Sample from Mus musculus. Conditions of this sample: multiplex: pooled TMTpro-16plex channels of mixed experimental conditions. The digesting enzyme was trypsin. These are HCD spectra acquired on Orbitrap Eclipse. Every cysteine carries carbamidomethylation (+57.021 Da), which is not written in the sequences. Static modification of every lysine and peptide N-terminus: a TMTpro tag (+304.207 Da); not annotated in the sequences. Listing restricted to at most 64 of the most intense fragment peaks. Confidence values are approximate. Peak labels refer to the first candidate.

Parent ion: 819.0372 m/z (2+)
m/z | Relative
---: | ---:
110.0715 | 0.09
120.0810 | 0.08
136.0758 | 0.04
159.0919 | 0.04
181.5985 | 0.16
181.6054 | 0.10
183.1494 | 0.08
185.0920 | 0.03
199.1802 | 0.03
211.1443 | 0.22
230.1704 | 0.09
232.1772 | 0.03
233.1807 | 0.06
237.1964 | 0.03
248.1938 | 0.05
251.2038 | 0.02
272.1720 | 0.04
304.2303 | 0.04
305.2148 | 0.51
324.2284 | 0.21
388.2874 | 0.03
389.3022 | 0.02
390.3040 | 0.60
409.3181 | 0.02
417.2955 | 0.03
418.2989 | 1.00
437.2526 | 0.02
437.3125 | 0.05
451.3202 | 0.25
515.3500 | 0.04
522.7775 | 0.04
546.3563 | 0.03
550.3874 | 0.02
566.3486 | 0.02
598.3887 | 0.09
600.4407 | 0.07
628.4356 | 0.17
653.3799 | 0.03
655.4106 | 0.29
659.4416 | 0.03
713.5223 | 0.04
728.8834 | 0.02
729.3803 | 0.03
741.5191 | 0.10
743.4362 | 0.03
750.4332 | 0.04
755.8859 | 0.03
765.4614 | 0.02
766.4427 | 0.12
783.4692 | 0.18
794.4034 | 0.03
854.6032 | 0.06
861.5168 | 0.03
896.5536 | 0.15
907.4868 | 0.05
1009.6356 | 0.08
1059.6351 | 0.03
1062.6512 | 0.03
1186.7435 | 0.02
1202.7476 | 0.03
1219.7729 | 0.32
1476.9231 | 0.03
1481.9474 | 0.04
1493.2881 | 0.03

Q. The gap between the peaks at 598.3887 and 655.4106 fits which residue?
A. The gap equals 57.0219 and corresponds to glycine (G), which has a residue mass of 57.0215.

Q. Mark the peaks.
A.
451.3202	y1
598.3887	y2
655.4106	y3
783.4692	y4
896.5536	y5
1009.6356	y6
1219.7729	y8
418.2989	b1
515.3500	b2
628.4356	b3
741.5191	b4
854.6032	b5
1186.7435	b8
765.4614	y4-H2O
766.4427	y4-NH3
1202.7476	y8-NH3
390.3040	a1
600.4407	a3
713.5223	a4
183.1494	int(PL-CO)
211.1443	int(PL)
324.2284	int(PLI)
437.3125	int(PLII)
120.0810	immonium F
305.2148	cleaved tag

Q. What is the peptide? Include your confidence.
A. IPLIIQGFK, probability 99%